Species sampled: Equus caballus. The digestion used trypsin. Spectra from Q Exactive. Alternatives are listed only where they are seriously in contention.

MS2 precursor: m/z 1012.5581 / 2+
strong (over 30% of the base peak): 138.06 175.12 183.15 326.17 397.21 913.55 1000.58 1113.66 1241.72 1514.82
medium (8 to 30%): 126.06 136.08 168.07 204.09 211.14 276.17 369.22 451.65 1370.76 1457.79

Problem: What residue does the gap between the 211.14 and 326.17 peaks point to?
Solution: The spacing comes out at 115.03. That corresponds to aspartate (D), residue mass 115.03.

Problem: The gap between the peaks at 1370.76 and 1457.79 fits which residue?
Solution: The spacing comes out at 87.03. That corresponds to serine (S), residue mass 87.03.

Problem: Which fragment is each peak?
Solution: 175.12: y1 | 913.55: y9 | 1000.58: y10 | 1113.66: y11 | 1241.72: y13 | 1370.76: y14 | 1457.79: y15 | 1514.82: y16 | 211.14: b2 | 326.17: b3 | 397.21: b4 | 183.15: a2 | 369.22: a4

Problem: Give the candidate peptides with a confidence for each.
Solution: PLDALGSEGALSPGGLTSLLR
Confidence: secure, 99%

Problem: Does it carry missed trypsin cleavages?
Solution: No, none.

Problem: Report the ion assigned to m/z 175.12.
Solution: m/z: 175.12 | Ion: y1 | Description: the last residue (R), charge 1+

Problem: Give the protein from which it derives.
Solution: C4a anaphylatoxin (LOC100059239, A0A9L0R7H5), residues 985 to 1005.